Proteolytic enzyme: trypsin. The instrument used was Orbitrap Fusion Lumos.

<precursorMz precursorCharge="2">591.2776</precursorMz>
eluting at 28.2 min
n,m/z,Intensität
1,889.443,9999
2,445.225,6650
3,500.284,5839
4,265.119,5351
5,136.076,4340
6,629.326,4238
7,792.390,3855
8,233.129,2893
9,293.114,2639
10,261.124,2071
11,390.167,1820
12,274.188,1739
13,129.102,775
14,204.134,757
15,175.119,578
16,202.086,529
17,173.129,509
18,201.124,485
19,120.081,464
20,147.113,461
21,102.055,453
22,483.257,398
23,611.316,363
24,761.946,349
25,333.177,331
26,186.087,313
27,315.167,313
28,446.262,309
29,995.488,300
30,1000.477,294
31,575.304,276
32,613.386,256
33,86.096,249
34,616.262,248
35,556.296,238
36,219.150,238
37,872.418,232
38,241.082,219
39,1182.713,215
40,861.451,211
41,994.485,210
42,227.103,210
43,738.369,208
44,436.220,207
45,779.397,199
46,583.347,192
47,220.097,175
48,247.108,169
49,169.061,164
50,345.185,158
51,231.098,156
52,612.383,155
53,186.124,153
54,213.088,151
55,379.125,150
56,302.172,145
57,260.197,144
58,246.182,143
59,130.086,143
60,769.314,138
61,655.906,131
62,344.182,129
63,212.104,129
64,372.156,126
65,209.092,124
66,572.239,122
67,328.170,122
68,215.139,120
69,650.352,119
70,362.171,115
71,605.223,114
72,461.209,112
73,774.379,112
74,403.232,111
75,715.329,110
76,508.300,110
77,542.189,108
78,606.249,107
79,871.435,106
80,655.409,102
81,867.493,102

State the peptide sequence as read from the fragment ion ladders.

The neutral mass is 1180.541 Da for the 2+ precursor at m/z 591.2776.

With water plus a proton (19.018) as the starting point, the y ladder from the C-terminus reads:
y1 175.119: +156.101 = R
y2 274.188: +99.069 = V
y3 403.232: +129.044 = E
y4 500.284: +97.052 = P
y5 629.326: +129.042 = E
y6 792.390: +163.064 = Y
y7 889.443: +97.053 = P
Gap from the last y ion to MH+: 292.10 = a mass that would fit E + Y

b series (read from the N-terminus; start 1.007, a proton):
b2 293.114: +292.107 = a mass that would fit E + Y
b3 390.167: +97.053 = P

The steps fix (292.107 Da)PYEPEVR, where a mass stands for residues that they leave open.

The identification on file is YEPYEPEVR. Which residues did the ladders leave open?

292.107: YE, 292.106 by calculation
Calculated mass 1180.540 Da; observed 1180.541 Da.

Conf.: almost certain
What each peak is:
889.44 → y7
445.23 → y7++
500.28 → y4
265.12 → a2
136.08 → Y immonium
629.33 → y5
792.39 → y6
233.13 → PY-CO internal
293.11 → b2
261.12 → PY internal
390.17 → b3
274.19 → y2
175.12 → y1
102.06 → E immonium
483.26 → y4-NH3
611.32 → y5-H2O
315.17 → y5++
1000.48 → y8-H2O
616.26 → PYEPE internal
872.42 → y7-NH3
227.10 → EP internal
436.22 → y7-H2O++
372.16 → b3-H2O
209.09 → EP-H2O internal
362.17 → a3
774.38 → y6-H2O
403.23 → y3
715.33 → PYEPEV internal
871.44 → y7-H2O